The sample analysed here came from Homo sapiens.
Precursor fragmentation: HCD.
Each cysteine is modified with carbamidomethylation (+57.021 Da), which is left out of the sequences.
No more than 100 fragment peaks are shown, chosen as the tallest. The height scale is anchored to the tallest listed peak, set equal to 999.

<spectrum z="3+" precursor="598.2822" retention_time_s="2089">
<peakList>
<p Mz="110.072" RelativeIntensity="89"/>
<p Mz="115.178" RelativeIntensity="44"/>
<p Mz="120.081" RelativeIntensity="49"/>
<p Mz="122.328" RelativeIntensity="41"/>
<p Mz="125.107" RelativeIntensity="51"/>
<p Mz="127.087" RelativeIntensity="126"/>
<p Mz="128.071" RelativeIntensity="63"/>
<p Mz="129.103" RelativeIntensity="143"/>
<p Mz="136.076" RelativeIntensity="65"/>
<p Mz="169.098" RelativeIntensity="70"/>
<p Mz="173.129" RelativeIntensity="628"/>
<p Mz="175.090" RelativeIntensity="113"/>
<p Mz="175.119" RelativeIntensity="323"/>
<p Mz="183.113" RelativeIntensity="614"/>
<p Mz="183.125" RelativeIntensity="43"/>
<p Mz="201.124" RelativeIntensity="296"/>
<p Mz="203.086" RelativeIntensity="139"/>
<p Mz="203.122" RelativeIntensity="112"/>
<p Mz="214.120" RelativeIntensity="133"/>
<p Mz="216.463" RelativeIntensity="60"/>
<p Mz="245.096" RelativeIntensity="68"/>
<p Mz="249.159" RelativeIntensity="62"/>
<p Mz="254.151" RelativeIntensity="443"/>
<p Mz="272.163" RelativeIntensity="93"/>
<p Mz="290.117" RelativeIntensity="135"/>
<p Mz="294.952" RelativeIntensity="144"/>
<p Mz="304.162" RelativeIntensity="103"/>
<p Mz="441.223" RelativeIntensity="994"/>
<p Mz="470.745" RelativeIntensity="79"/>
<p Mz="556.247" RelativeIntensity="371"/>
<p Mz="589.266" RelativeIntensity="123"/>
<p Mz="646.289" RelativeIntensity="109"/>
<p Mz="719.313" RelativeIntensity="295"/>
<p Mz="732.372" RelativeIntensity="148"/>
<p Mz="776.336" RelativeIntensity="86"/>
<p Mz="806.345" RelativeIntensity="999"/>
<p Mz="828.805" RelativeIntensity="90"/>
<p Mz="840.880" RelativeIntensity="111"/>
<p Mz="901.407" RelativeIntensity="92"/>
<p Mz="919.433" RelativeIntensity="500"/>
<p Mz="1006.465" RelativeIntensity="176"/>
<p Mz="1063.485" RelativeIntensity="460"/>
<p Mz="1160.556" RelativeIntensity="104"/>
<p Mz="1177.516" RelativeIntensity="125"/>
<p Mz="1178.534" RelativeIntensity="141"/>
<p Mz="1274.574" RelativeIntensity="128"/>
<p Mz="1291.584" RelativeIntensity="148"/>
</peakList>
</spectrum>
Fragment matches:
175.12  y_1
304.16  y_2
441.22  y_3
556.25  y_4
719.31  y_5
806.35  y_6
919.43  y_7
1006.47  y_8
1063.49  y_9
1177.52  y_10
589.27  y_10++
1291.58  y_11
646.29  y_11++
201.12  b_2
272.16  b_3
901.41  y_7-H2O
183.11  b_2-H2O
254.15  b_3-H2O
173.13  a_2
175.09  int. AM-CO
203.09  int. AM
214.12  int. VN
290.12  int. SAM
110.07  imm. H
136.08  imm. Y
First choice: ISAMVNNGSLSYDHER (confidence 99%)
Molecular formula: C74H117N23O27S
Monoisotopic mass: 1791.8210 Da
From protein: VIP36-like protein (LMAN2L, Q9H0V9)
Order taken from the database: I1-S2, M4-V5